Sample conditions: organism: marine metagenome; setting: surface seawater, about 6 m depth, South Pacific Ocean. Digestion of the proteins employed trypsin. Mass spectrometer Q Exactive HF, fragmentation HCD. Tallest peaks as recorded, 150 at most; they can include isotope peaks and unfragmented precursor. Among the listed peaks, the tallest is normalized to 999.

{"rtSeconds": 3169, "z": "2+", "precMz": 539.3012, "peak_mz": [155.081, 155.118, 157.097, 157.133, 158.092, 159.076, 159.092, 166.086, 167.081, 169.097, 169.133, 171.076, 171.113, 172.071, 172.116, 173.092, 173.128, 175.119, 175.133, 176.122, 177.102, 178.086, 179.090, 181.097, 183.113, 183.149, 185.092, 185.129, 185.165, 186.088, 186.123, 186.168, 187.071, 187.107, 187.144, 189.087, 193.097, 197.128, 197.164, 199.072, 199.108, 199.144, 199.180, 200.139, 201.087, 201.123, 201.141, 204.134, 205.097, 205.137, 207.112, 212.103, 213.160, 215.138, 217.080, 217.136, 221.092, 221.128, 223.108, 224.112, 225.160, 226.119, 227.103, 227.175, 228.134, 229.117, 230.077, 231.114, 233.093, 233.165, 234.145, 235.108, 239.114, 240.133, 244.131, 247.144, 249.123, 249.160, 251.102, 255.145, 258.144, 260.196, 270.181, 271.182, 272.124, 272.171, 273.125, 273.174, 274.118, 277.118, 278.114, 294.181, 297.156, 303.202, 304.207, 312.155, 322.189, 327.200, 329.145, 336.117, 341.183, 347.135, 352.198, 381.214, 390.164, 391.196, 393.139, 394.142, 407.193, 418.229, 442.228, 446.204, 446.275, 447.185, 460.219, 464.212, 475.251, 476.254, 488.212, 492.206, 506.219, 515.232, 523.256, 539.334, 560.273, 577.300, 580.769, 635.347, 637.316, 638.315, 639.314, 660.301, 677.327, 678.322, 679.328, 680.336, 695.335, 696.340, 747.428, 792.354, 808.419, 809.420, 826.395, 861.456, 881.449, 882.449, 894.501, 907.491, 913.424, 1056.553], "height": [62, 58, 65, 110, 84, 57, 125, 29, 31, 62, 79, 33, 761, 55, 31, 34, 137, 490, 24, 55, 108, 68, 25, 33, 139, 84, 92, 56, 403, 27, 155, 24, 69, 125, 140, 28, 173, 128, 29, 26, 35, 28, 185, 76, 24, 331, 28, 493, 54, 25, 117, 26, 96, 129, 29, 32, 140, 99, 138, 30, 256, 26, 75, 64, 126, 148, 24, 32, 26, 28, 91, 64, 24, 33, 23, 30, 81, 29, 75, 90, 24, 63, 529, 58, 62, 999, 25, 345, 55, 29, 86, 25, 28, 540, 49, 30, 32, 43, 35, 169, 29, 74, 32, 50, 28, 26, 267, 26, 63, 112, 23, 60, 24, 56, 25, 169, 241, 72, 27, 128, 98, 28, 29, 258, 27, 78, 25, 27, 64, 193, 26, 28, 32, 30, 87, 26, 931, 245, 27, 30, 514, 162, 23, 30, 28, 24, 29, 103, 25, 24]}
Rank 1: AVVLGYGDVGK
How sure: firm, 99%
Modifications: none; Elemental formula: C49H80N12O15; Precursor mass error: +1.1 ppm; Matched intensity: 39%; Bonds covered: 8 of 10; Residues whose order the peaks leave open: A1-V2, G10-K11
Peak labels:
b2+	171.113
b2+ 13C	172.116
y2-H2O+	186.123
y2-NH3+	187.107
y2+	204.134
y2+ 13C	205.137
b3+	270.181
b3+ 13C	271.182
internal GDV	272.124
internal GDV 13C	273.125
internal GYG	278.114
y3+	303.202
y3+ 13C	304.207
internal GDVG	329.145
internal YGD	336.117
internal LGYG	391.196
internal GYGD	393.139
internal GYGD 13C	394.142
y4+	418.229
y5+	475.251
y5+ 13C	476.254
y6+	638.315
y6+ 13C	639.314
y7-H2O+	677.327
y7+	695.335
y7+ 13C	696.340
y8+	808.419
y8+ 13C	809.420
y9+	907.491